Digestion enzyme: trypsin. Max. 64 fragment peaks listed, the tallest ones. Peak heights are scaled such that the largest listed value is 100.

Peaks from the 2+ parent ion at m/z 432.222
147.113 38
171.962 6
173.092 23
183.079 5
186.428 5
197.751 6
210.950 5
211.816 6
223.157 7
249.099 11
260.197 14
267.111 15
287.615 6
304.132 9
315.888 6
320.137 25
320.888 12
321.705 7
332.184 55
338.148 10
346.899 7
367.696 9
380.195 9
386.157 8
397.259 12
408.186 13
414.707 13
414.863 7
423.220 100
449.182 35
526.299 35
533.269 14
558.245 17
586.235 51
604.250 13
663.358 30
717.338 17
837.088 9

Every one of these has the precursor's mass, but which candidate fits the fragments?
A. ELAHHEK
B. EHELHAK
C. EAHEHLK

Pick C, EAHEHLK.

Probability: 0.99
Annotated peaks:
mz,ion
147.113,y1
173.092,a2
183.079,b2-H2O
249.099,int. HE-H2O
260.197,y2
267.111,int. HE
320.137,b3-H2O
332.184,y5(2+)
338.148,b3
367.696,y6(2+)
380.195,int. EHL
397.259,y3
423.220,parent-H2O(2+)
449.182,b4-H2O
526.299,y4
586.235,b5-H2O
604.250,b5
663.358,y5
717.338,b6